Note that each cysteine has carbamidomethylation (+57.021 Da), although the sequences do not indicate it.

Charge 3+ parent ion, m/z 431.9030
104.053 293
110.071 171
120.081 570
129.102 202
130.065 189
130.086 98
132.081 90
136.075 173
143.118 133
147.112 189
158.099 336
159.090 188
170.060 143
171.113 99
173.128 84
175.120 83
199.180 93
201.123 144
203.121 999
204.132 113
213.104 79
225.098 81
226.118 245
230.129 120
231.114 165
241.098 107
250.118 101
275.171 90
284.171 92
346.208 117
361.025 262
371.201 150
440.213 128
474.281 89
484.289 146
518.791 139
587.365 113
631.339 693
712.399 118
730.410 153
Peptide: WAPQVDILSHK
ID confidence: firm
Mods: none | Matched intensity: 21% | Backbone bonds with an ion: 6 of 10 | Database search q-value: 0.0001 | Measured neutral mass: 1292.687 Da | Residues whose order the peaks leave open: W1-A2, P3-V5, D6-I7
Fragment matches: 147.112 y_1 | 284.171 y_2 | 371.201 y_3 | 484.289 y_4 | 712.399 y_6 | 518.791 y_9++ | 129.102 y_1-H2O | 130.086 y_1-NH3 | 230.129 a_2 | 110.071 Imm-H | 159.090 Imm-W

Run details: The material is from Arabidopsis thaliana. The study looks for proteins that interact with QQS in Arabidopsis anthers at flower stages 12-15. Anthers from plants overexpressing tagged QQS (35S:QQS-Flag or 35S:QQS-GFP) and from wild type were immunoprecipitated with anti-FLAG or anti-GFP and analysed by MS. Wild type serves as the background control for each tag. Sample conditions: material: anthers; time: flower stage 12-15; genotype: wild type; extract: anti-FLAG immunoprecipitation. The digesting enzyme was trypsin. Instrument: LTQ; fragmentation: HCD.